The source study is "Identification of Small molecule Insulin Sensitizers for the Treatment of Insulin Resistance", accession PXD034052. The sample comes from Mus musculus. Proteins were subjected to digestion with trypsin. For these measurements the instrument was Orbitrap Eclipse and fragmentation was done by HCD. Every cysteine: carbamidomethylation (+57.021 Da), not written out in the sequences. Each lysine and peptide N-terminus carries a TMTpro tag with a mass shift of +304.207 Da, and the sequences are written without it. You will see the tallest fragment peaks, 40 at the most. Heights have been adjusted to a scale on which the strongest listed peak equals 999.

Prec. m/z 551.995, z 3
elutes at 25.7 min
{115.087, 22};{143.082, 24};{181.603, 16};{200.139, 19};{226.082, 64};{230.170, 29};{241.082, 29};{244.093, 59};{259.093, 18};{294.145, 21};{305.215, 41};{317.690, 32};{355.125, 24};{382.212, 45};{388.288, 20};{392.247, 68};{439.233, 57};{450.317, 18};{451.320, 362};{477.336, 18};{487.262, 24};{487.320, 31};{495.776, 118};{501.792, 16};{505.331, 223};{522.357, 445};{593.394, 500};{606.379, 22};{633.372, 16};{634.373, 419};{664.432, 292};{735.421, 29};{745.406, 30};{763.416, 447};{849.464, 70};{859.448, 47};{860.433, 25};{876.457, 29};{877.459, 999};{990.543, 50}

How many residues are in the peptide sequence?
It contains 10 residues.

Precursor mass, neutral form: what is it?
1652.963 Da, i.e. (m/z − 1.00728) × 3.

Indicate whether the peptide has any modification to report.
No modifications to list.

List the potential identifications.
SLEENLAAAK
Conf.: confident, 99%

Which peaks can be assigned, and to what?
- AA-CO internal, 115.087
- AA internal, 143.082
- EN-H2O internal, 226.082
- EE-H2O internal, 241.082
- EN internal, 244.093
- EE internal, 259.093
- tag ion, 305.215
- b1, 392.247
- y1, 451.320
- a2, 477.336
- b2-H2O, 487.320
- b2, 505.331
- y2, 522.357
- y3, 593.394
- a3, 606.379
- b3, 634.373
- y4, 664.432
- a4, 735.421
- b4-H2O, 745.406
- b4, 763.416
- a5, 849.464
- b5-H2O, 859.448
- b5-NH3, 860.433
- b5, 877.459
- b6, 990.543

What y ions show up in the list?
y1, y2, y3 and y4.

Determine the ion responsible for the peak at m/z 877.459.
That's b5 at m/z 877.459, in other words the first 5 residues (SLEEN), charge 1+.

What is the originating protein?
Leucine zipper transcription factor-like protein 1 (Lztfl1, Q9JHQ5), residues 235 to 244.

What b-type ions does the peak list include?
b1, b2, b3, b4, b5 and b6.